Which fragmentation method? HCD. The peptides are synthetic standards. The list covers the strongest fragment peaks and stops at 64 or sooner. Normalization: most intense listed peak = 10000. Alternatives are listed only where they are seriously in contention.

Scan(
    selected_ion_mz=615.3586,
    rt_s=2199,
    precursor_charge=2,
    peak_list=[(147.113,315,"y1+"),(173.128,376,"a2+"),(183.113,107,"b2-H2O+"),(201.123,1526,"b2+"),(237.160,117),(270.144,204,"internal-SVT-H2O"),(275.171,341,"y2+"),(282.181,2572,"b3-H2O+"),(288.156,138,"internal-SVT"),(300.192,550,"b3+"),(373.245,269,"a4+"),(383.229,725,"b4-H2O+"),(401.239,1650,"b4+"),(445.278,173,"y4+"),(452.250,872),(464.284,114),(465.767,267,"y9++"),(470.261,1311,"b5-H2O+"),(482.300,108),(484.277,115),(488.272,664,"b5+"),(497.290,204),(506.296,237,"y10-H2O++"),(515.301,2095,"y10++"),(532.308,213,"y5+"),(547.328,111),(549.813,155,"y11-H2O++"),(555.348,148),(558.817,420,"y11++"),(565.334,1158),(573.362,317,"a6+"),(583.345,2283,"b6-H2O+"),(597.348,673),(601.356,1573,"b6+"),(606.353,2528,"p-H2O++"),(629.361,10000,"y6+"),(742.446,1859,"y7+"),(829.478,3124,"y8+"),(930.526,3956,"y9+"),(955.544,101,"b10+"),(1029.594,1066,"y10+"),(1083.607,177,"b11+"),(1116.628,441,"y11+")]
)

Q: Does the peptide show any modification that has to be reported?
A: No, there is none to report.

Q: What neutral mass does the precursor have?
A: Neutral mass = 2 × (m/z − 1.00728) = 1228.703 Da.

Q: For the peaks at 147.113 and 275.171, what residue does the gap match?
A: For a gap of 128.058, the match is glutamine (Q), with residue mass 128.059.

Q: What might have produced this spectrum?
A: LSVTSLPSGLQK
Assignment confidence: 0.99

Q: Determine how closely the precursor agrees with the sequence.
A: Against the calculated m/z of 615.3586, the error is 0.0 ppm.

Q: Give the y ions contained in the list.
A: y1, y2, y4, y5, y6, y7, y8, y9, y10 and y11.

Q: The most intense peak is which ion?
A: m/z 629.361 = y6+; the last 6 residues (PSGLQK), charge 1+.